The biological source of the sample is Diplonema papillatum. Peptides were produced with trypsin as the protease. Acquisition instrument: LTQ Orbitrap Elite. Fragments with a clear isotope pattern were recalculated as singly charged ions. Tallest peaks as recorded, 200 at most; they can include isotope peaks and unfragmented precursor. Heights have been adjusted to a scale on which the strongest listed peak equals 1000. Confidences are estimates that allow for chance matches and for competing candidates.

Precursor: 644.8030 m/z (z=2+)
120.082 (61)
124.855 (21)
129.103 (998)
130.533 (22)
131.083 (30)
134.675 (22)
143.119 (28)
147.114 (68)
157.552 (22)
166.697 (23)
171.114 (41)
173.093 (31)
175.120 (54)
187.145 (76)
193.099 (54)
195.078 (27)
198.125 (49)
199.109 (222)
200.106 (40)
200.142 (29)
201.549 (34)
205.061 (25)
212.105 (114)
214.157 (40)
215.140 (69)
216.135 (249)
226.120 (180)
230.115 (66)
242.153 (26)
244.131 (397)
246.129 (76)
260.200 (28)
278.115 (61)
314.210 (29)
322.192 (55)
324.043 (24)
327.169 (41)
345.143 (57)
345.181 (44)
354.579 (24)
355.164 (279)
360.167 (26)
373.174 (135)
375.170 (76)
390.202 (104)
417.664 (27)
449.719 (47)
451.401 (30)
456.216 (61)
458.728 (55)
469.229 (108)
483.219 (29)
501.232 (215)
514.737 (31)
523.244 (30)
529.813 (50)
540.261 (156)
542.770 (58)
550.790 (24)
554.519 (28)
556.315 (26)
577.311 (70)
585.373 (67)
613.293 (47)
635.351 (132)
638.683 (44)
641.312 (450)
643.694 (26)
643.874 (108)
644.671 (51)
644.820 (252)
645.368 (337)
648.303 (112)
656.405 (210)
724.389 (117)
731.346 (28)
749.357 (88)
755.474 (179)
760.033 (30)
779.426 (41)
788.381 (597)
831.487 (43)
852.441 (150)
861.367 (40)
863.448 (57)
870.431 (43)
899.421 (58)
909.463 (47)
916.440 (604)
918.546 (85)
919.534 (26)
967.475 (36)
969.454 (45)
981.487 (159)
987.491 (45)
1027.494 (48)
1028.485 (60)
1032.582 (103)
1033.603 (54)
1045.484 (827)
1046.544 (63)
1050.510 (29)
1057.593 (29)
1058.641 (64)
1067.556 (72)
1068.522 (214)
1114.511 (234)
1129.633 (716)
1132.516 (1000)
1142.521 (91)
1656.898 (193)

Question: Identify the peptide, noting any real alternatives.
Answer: (cam)-VSEQFTAM(ox)FR
P(correct): 0.85
Competing matches: none found

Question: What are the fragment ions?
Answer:
- F immonium, 120.08
- a1, 129.10
- internal-TA, 173.09
- y1, 175.12
- a2, 216.14
- b2-H2O, 226.12
- b2, 244.13
- y2, 322.19
- internal-SEQ, 345.14
- a3, 345.18
- b3-H2O, 355.16
- b3, 373.17
- y7-H2O++, 449.72
- y7++, 458.73
- y3, 469.23
- b4-H2O, 483.22
- b4, 501.23
- y8-NH3++, 514.74
- y8++, 523.24
- y4, 540.26
- y5-CH4SO, 577.31
- y5, 641.31
- b5, 648.30
- b6-H2O, 731.35
- b6, 749.36
- y6, 788.38
- y7-CH4SO, 852.44
- y7-NH3, 899.42
- y7, 916.44
- y8-CH4SO, 981.49
- y8, 1045.48
- y9-CH4SO, 1068.52
- y9-H2O, 1114.51
- y9, 1132.52

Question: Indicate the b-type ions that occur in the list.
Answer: b2, b3, b4, b5 and b6.

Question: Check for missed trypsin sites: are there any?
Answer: None were missed.

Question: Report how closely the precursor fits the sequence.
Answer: By calculation the m/z is 644.8032, which means an error of -0.3 ppm.

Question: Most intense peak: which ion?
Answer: At m/z 1132.516: y9, corresponding to the last 9 residues (SEQFTAMFR), charge 1+.